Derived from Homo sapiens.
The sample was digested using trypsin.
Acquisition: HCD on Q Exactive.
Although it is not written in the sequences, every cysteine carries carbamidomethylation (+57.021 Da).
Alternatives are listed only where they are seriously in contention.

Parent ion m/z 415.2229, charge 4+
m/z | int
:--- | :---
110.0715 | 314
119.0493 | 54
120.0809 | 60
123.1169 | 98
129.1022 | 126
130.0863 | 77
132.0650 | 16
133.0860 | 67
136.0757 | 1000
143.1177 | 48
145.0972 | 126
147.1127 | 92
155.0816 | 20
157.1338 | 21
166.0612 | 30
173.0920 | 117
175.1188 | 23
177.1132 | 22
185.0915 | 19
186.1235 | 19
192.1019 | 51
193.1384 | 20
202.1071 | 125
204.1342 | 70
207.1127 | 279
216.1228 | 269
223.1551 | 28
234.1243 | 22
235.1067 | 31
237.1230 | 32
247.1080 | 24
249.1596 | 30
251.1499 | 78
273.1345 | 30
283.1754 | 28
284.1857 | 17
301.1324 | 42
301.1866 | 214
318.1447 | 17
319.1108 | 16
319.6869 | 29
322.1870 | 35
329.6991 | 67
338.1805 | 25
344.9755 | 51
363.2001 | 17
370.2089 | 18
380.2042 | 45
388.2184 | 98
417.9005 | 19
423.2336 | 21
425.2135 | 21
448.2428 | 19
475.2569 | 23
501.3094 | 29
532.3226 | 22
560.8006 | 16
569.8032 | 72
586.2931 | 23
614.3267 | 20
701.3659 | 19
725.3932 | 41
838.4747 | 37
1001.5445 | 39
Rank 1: AYTALHYLSHLSPGK
Match confidence: high
PTMs: none; Elemental formula: C77H116N20O21; Calculated monoisotopic mass: 1656.8624 Da; Intensity explained: 70%; Cleavages seen: 11 of 14; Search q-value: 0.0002; Precursor neutral mass: 1656.862 Da
Ion assignments: 147.1127: y1, 204.1342: y2, 301.1866: y3, 388.2184: y4, 319.6869: y6^2, 725.3932: y7, 363.2001: y7^2, 838.4747: y8, 1001.5445: y9, 569.8032: y10^2, 380.2042: y10^3, 417.9005: y11^3, 475.2569: y13^3, 235.1067: b2, 129.1022: y1-H2O, 130.0863: y1-NH3, 186.1235: y2-H2O, 283.1754: y3-H2O, 370.2089: y4-H2O, 560.8006: y10-H2O^2, 318.1447: b3-H2O, 207.1127: a2, 145.0972: internal TA-CO, 155.0816: internal PG, 173.0920: internal TA, 185.0915: internal SP, 223.1551: internal LH-CO, 251.1499: internal LH, 322.1870: internal ALH, 338.1805: internal LSH, 423.2336: internal TALH, 425.2135: internal SHLS, 110.0715: H immonium, 136.0757: Y immonium